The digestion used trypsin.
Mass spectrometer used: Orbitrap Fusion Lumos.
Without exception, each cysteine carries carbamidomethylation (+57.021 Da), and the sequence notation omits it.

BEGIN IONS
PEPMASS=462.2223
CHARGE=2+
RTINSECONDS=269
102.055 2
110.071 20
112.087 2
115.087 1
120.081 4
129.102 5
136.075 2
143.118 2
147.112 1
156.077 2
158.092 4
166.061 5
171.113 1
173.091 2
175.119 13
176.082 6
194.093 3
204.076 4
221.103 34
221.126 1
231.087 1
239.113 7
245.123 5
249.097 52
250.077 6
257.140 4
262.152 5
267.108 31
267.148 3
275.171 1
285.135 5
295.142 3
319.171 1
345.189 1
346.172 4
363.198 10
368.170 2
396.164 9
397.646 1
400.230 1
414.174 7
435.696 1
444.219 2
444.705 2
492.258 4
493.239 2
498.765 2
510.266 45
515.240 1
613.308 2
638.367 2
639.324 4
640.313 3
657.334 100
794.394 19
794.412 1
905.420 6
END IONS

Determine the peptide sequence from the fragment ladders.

The precursor m/z of 462.2223 at charge 2+ translates to a neutral mass of 922.430 Da.

y series from the C-terminal end, starting value H2O + H+ (19.018):
y1 175.119: +156.101 = R
y2 262.152: +87.033 = S
y3 363.198: +101.046 = T
y4 510.266: +147.068 = F
y5 657.334: +147.068 = F
y6 794.394: +137.060 = H
Intact peptide (MH+) less the final y ion: 129.04 = E

b ions in order from the N-terminus, measured from a proton (1.007):
b2 267.108: +266.101 = maybe E + H; order not shown
b3 414.174: +147.066 = F

The peptide matched here is EHFFTSR; its mass is calculated as 922.430 Da.

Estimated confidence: 99%
Identified fragments: 657.33 [y5] | 249.10 [b2-H2O] | 510.27 [y4] | 267.11 [b2] | 110.07 [H immonium] | 794.39 [y6] | 175.12 [y1] | 363.20 [y3] | 396.16 [b3-H2O] | 414.17 [b3] | 239.11 [a2] | 245.12 [y2-NH3] | 262.15 [y2] | 285.14 [int. HF] | 158.09 [y1-NH3] | 346.17 [y3-NH3] | 257.14 [int. HF-CO] | 639.32 [y5-H2O] | 120.08 [F immonium] | 492.26 [y4-H2O] | 640.31 [y5-NH3] | 267.15 [int. FF-CO] | 295.14 [int. FF] | 493.24 [y4-NH3] | 112.09 [R-NH3 immonium] | 102.06 [a1] | 345.19 [y3-H2O]